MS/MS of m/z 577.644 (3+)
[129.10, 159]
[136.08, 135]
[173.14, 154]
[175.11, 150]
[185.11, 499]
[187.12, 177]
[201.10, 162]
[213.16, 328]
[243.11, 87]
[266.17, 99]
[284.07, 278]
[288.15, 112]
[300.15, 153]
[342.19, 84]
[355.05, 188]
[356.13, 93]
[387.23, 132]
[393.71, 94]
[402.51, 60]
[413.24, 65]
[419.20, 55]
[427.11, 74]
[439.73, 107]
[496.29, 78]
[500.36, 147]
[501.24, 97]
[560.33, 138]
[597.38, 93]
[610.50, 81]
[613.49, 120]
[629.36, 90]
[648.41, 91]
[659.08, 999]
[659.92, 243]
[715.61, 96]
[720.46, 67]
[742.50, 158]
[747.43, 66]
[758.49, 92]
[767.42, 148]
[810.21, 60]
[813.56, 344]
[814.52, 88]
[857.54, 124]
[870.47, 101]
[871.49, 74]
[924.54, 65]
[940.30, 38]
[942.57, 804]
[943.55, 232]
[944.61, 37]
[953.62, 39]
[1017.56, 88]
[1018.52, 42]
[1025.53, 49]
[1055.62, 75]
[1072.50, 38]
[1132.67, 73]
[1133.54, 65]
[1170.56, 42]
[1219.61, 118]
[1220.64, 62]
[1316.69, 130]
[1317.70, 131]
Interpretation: LSTLPSDFCGLTHLVK
Certainty: 99%
PTMs: none; Protein: Leucine-rich repeat-containing protein 59 (Lrrc59, Q922Q8); Position in protein: 51-66; Observed mass: 1729.910 Da
Ion assignments: 496.29 is y4 | 597.38 is y5 | 767.42 is y7 | 870.47 is y8 | 1017.56 is y9 | 1132.67 is y10 | 1219.61 is y11 | 610.50 is y11^2 | 1316.69 is y12 | 659.08 is y12^2 | 439.73 is y12^3 | 715.61 is y13^2 | 201.10 is b2 | 129.10 is y1-H2O | 342.19 is y3-NH3 | 500.36 is y9-H2O^2 | 284.07 is b3-H2O | 173.14 is a2 | 387.23 is a4 | 1018.52 is y9 iso1 | 1133.54 is y10 iso1 | 1220.64 is y11 iso1 | 1317.70 is y12 iso1

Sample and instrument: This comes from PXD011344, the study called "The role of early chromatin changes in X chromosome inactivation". The sample under study is from Mus musculus. Sample conditions: strain: TX1072 female embryonic stem cell line or derived clone; material: embryonic stem cell nuclear extract; extract: anti-FLAG immunoprecipitation, on-bead digest. Proteins were subjected to digestion with trypsin. The instrument was Orbitrap Fusion, and the fragmentation method was HCD. Low-resolution MS/MS; allow 0.5 m/z on fragment masses.